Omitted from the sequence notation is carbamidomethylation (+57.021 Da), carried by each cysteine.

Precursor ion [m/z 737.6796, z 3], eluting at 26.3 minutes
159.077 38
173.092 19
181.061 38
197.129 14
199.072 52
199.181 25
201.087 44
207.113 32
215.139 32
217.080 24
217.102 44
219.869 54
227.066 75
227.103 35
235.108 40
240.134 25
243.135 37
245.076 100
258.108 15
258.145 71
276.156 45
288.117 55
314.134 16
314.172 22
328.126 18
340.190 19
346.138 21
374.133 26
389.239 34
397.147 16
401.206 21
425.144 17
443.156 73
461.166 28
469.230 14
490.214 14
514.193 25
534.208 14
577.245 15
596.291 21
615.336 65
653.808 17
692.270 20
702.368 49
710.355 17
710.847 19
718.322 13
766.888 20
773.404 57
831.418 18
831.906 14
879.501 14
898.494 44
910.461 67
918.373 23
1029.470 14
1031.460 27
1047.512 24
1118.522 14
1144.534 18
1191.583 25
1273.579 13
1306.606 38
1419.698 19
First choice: EDFSAELIDSGHHASPEIEK
Certainty: secure, 99%
PTMs: none | Formula: C95H143N25O36 | Monoisotopic mass: 2210.0128 Da | Backbone bonds with an ion: 13 of 19 | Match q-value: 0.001 | Neutral mass: 2210.017 Da | Specificity: one end was not made by the enzyme | Stretches of unproven order: E1-D2, F3-A5, S10-G11, P16-E17, E19-K20
Explained peaks: 276.156 -> y2 +EK | 389.239 -> y3 +I | 615.336 -> y5 +PE | 702.368 -> y6 +S | 773.404 -> y7 +A | 910.461 -> y8 +H | 1047.512 -> y9 +H | 1191.583 -> y11 +SG | 596.291 -> y11^2 | 1306.606 -> y12 +D | 653.808 -> y12^2 | 1419.698 -> y13 +I | 710.355 -> y13^2 | 766.888 -> y14^2 +L | 831.418 -> y15^2 +E | 245.076 -> b2 +ED | 258.145 -> y2-H2O | 227.066 -> b2-H2O | 374.133 -> b3-H2O | 461.166 -> b4-H2O | 217.080 -> a2 | 159.077 -> internal SA | 173.092 -> internal AE-CO | 201.087 -> internal AE | 207.113 -> internal FS-CO | 215.139 -> internal EL-CO | 227.103 -> internal PE | 235.108 -> internal FS | 243.135 -> internal EL | 288.117 -> internal SAE | 314.134 -> internal SPE | 314.172 -> internal AEL | 340.190 -> internal PEI | 397.147 -> internal DSGH | 401.206 -> internal SAEL | 469.230 -> internal PEIE

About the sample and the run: Proteins were proteolysed with trypsin. These are HCD spectra acquired on Q Exactive HF.